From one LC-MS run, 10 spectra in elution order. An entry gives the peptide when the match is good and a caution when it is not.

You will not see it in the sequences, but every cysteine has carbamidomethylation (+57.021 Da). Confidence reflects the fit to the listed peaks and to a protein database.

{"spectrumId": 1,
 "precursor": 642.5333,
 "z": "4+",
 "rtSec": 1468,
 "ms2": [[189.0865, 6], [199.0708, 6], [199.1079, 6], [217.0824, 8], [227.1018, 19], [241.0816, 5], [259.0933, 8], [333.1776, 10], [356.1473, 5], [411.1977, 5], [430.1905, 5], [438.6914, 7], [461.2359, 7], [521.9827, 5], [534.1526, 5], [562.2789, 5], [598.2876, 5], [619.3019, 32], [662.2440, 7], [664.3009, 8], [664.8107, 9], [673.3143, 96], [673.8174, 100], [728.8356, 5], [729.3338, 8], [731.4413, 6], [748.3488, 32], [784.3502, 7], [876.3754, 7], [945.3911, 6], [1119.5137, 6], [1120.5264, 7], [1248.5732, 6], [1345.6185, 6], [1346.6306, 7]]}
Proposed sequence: LKECEDTSEEPEEK[GG]EGTQGEK at M+1 [90%]
Assigned peaks:
333.1776	y3
461.2359	y4
562.2789	y5
619.3019	y6
748.3488	y7
1119.5137	y9
1248.5732	y10
1345.6185	y11
673.3143	y11++
876.3754	b7
438.6914	b7++
664.3009	y11-H2O++
664.8107	y11-NH3++
728.8356	y12-H2O++
729.3338	y12-NH3++
945.3911	b8-H2O
189.0865	int. TS
199.0708	int. DT-H2O
199.1079	int. EP-CO
217.0824	int. DT
227.1018	int. EP
241.0816	int. EE-H2O
259.0933	int. EE
356.1473	int. EEP
534.1526	int. ECED
784.3502	int. PEEK[GG]EG
673.8174	y11++ isotope
1120.5264	y9 isotope
1346.6306	y11 isotope

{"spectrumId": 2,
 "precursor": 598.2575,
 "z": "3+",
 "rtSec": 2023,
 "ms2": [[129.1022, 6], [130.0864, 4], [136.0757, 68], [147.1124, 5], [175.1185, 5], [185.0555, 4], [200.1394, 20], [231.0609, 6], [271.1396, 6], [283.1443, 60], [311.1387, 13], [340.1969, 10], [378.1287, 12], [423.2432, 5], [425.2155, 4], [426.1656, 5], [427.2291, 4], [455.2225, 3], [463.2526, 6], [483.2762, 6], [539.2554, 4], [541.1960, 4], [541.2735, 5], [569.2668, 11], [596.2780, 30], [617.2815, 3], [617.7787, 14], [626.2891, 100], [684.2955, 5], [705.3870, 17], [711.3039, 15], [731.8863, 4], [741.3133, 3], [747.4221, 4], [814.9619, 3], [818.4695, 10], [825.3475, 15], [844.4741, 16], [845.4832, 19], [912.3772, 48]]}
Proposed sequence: FYDDPK[GG]SNDGNSYR at M+1 [99%]
Assigned peaks:
175.1185	y1
425.2155	y3
539.2554	y4
596.2780	y5
711.3039	y6
825.3475	y7
912.3772	y8
626.2891	y10++
741.3133	y12++
311.1387	b2
426.1656	b3
541.1960	b4
617.2815	y10-H2O++
617.7787	y10-NH3++
283.1443	a2
231.0609	int. DD
340.1969	int. PK[GG]
427.2291	int. PK[GG]S
455.2225	int. DPK[GG]
541.2735	int. PK[GG]SN
136.0757	immonium Y

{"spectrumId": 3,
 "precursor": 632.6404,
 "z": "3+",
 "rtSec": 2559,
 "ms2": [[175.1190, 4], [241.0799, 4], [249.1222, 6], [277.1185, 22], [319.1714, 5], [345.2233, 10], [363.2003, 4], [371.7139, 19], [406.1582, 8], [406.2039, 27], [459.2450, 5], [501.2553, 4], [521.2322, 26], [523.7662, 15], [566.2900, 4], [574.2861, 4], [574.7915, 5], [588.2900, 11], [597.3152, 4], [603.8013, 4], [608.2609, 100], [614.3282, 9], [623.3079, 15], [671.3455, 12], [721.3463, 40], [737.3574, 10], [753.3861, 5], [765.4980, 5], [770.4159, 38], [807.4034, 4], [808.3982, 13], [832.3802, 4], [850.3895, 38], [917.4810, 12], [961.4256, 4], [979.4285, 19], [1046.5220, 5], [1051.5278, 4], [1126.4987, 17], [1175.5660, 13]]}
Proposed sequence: K[GG]KENGVFEEISN[Deamidated]SSGR [90%]
Assigned peaks:
175.1190	y1
319.1714	y3
406.2039	y4
521.2322	y5
608.2609	y6
721.3463	y7
850.3895	y8
979.4285	y9
1126.4987	y10
614.3282	b4
671.3455	b5
770.4159	b6
917.4810	b7
459.2450	b7++
1046.5220	b8
523.7662	b8++
1175.5660	b9
588.2900	b9++
832.3802	y8-H2O
961.4256	y9-H2O
753.3861	b6-NH3
249.1222	int. FE-CO
277.1185	int. FE
406.1582	int. FEE

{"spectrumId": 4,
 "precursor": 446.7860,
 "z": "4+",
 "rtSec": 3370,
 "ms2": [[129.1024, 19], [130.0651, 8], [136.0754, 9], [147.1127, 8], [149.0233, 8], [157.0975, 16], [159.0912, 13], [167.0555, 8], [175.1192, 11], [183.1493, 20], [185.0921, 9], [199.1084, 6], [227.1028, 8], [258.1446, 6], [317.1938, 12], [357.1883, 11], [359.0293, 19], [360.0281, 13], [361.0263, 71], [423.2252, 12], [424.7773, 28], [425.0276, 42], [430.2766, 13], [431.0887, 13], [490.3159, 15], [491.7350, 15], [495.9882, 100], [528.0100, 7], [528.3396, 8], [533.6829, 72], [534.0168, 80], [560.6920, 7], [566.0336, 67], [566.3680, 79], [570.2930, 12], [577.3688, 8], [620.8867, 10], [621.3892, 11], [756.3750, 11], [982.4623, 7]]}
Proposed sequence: SPLPRGIIRIHLLAAR at M+1 [85%]
Assigned peaks:
175.1192	y1
317.1938	y3
430.2766	y4
495.9882	y13+++
533.6829	y14+++
566.0336	y15+++
424.7773	y15++++
185.0921	b2
620.8867	b11++
157.0975	a2
425.0276	y15++++ isotope
534.0168	y14+++ isotope
566.3680	y15+++ isotope
621.3892	b11++ isotope

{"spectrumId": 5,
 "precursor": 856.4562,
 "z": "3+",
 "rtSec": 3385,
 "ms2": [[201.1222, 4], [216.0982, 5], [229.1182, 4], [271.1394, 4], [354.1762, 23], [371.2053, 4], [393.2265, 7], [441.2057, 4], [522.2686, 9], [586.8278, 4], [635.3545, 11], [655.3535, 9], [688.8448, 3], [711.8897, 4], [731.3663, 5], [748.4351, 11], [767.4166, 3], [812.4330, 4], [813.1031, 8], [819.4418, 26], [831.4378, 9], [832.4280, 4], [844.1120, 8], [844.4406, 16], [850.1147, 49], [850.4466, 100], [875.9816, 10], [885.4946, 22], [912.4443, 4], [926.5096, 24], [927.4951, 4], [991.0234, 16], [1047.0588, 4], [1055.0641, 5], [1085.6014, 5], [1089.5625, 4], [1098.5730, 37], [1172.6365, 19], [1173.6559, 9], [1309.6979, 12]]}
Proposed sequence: QK[GG]SQETISQLHSTVHLIEFAR at M+1 [90%]
Assigned peaks:
393.2265	y3
522.2686	y4
635.3545	y5
748.4351	y6
885.4946	y7
1085.6014	y9
1172.6365	y10
586.8278	y10++
1309.6979	y11
655.3535	y11++
711.8897	y12++
819.4418	y14++
875.9816	y15++
926.5096	y16++
991.0234	y17++
1055.0641	y18++
1098.5730	y19++
371.2053	b2
767.4166	y13-NH3++
1089.5625	y19-H2O++
354.1762	b2-NH3
441.2057	b3-NH3
912.4443	b7-NH3
688.8448	b11-H2O++
832.4280	b14-H2O++
850.1147	precursor-H2O+++
850.4466	precursor-NH3+++
201.1222	int. IS
216.0982	int. SQ

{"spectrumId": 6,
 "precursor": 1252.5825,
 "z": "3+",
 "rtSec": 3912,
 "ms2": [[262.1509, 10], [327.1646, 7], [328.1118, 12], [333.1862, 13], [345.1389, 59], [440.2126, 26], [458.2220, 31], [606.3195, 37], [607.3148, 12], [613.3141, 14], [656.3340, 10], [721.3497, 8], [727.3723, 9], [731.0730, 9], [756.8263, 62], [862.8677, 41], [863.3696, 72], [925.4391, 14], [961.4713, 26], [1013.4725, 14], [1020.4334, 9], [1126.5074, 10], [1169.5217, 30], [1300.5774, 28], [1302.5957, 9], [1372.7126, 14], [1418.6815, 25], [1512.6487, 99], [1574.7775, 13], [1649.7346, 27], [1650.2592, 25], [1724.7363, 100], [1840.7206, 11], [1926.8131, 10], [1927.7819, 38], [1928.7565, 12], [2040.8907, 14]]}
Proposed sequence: QSELPTQSK[GG]ASFPSILSDPDPDSSNSGFDSSVASR at M+1 [90%]
Assigned peaks:
262.1509	y2
333.1862	y3
606.3195	y6
721.3497	y7
925.4391	y9
1126.5074	y11
1300.5774	y13
1512.6487	y15
756.8263	y15++
1724.7363	y17
862.8677	y17++
1926.8131	y19
1020.4334	y20++
345.1389	b3
458.2220	b4
656.3340	b6
1418.6815	b12
328.1118	b3-NH3
440.2126	b4-H2O
327.1646	int. PTQ
613.3141	int. PSILSD
727.3723	int. PTQSK[GG]A
863.3696	y17++ isotope

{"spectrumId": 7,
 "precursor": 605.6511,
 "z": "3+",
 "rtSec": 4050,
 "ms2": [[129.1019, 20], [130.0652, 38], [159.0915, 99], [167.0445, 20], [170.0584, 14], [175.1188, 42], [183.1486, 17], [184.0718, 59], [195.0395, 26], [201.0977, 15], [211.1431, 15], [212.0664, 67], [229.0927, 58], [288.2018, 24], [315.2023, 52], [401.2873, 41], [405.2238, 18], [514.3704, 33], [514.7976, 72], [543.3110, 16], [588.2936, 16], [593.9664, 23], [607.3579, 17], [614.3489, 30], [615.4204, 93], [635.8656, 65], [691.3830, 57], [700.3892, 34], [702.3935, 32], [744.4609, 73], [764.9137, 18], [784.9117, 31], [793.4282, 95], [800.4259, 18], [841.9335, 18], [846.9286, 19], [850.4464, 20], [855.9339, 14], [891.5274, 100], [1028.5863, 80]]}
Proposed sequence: NNWEK[GG]HFETLLLR at M+1 [99%]
Assigned peaks:
175.1188	y1
288.2018	y2
401.2873	y3
514.3704	y4
615.4204	y5
744.4609	y6
891.5274	y7
1028.5863	y8
514.7976	y8++
635.8656	y9++
700.3892	y10++
793.4282	y11++
850.4464	y12++
229.0927	b2
691.3830	y10-H2O++
784.9117	y11-NH3++
841.9335	y12-NH3++
212.0664	b2-NH3
201.0977	a2
159.0915	immonium W

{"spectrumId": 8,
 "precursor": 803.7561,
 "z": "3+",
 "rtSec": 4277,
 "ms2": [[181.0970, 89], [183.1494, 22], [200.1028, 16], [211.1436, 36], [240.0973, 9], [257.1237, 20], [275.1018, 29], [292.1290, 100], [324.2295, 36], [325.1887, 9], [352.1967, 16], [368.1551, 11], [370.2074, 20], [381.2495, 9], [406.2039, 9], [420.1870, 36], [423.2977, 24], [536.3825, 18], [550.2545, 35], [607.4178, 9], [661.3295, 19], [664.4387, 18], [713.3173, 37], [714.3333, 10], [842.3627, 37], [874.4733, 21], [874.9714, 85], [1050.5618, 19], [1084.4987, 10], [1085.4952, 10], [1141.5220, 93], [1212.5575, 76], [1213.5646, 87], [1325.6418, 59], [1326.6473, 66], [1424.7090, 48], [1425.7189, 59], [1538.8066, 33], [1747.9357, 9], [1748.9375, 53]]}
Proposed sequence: YQQAGLPLIVLAGK[GG]EYGSGSSR at M+1 [99%]
Assigned peaks:
406.2039	y4
550.2545	y6
713.3173	y7
842.3627	y8
1084.4987	y9
1141.5220	y10
1212.5575	y11
1325.6418	y12
1424.7090	y13
1747.9357	y16
874.4733	y16++
292.1290	b2
420.1870	b3
661.3295	b6
1050.5618	y20-NH3++
275.1018	b2-NH3
183.1494	int. LP-CO
200.1028	int. QA
211.1436	int. LP
257.1237	int. QQ
324.2295	int. LPL
370.2074	int. QAGL
381.2495	int. GLPL
423.2977	int. PLIV
536.3825	int. PLIVL
607.4178	int. PLIVLA
874.9714	y16++ isotope
1085.4952	y9 isotope
1213.5646	y11 isotope
1326.6473	y12 isotope
1425.7189	y13 isotope
1748.9375	y16 isotope

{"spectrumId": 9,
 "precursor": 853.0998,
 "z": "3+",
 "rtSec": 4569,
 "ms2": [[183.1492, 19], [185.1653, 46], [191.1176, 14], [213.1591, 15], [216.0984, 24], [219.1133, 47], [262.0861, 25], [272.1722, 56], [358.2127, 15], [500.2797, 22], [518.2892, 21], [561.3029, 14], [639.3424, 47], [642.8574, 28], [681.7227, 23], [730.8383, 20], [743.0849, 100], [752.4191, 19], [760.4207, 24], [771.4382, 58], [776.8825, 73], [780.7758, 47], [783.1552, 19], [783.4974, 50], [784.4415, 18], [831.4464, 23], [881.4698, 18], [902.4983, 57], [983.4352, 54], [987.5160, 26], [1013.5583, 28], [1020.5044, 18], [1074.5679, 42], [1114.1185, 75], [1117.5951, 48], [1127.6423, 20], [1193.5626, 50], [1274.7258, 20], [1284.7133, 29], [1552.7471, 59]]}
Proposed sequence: LGVENCYFPIFVSQAALEK[GG]EK at M+1 [45%]; else LGVENCYFPIFVSQAALEKEK[GG] at M+1 [40%]
The doubt is over which residue is modified.
Assigned peaks, assuming the first:
518.2892	y3
760.4207	y5
831.4464	y6
902.4983	y7
1117.5951	y9
983.4352	b8
1193.5626	b10
500.2797	y3-H2O
358.2127	int. FPI

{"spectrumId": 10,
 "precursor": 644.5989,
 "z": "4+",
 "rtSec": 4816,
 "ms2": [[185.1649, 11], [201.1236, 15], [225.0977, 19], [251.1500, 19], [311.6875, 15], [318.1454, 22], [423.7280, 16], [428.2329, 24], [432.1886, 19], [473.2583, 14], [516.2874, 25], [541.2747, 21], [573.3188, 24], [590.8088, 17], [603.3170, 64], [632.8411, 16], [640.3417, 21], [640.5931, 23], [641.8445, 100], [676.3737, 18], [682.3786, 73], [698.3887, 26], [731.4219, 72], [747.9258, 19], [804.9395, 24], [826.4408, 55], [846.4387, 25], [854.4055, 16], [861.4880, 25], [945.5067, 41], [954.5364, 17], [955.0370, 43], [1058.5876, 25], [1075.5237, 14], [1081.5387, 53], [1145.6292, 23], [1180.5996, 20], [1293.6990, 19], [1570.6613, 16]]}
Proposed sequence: VW[Dioxidation]NVHSVLNVLHSLVDKSNINR [90%]
Assigned peaks:
516.2874	y4
603.3170	y5
731.4219	y6
846.4387	y7
423.7280	y7++
945.5067	y8
473.2583	y8++
1058.5876	y9
1145.6292	y10
573.3188	y10++
641.8445	y11++
428.2329	y11+++
698.3887	y12++
747.9258	y13++
804.9395	y14++
861.4880	y15++
954.5364	y17++
682.3786	y18+++
318.1454	b2
432.1886	b3
854.4055	b7
1081.5387	b9
541.2747	b9++
1180.5996	b10
590.8088	b10++
1293.6990	b11
632.8411	y11-H2O++
640.3417	precursor-NH3++++
201.1236	int. SL
225.0977	int. HS
251.1500	int. LH
640.5931	precursor-NH3++++ isotope

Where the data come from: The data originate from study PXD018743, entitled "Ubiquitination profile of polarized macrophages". organism=Mus musculus. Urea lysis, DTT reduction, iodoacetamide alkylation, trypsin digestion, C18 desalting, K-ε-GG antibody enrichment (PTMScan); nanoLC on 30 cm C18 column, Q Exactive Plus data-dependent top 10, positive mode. Conditions of this sample: material: macrophages; treatment: lipopolysaccharide; extract: K-ε-GG ubiquitin remnant peptide enrichment. Proteins were proteolysed with trypsin. The fragmentation method was HCD.